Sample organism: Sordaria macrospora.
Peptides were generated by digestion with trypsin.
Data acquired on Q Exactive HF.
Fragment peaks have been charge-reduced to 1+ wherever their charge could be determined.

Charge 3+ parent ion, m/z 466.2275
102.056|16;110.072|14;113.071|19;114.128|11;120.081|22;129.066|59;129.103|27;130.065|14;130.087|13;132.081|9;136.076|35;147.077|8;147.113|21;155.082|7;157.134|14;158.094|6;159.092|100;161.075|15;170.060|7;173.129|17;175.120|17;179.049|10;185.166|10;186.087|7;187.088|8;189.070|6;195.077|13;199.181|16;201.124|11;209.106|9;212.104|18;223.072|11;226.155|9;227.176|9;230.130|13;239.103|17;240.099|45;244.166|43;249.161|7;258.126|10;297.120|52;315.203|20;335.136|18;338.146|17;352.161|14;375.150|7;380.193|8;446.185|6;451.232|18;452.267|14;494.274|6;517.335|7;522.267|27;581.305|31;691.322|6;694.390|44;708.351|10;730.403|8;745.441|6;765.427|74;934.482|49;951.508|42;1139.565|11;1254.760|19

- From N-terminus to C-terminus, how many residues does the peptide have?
  12 amino acid residues.

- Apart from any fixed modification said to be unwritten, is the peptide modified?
  No, none.

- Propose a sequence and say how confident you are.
  EQGMWALEHAPK (99%)

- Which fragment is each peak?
  a1 102.06; immonium H 110.07; y1-H2O 129.10; y1-NH3 130.09; y1 147.11; int(QG-CO) 158.09; immonium W 159.09; int(GM-CO) 161.08; int(QG) 186.09; int(GM) 189.07; y2-H2O 226.16; int(WA-CO) 230.13; b2-H2O 240.10; y2 244.17; int(WA) 258.13; b3-H2O 297.12; y3 315.20; int(EHA) 338.15; int(GMW) 375.15; int(LEH) 380.19; int(GMWA) 446.19; int(ALEH) 451.23; y4 452.27; y5 581.31; y6 694.39; y7 765.43; y8-NH3 934.48; y8 951.51; y10 1139.57

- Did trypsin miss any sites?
  No, none.

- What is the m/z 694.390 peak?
  m/z 694.390 is due to y6, that is, the last 6 residues (LEHAPK), charge 1+.

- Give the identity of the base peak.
  The peak at m/z 159.092 comes from immonium W, that is, the immonium ion of tryptophan.

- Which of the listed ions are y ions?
  y1, y2, y3, y4, y5, y6, y7, y8 and y10.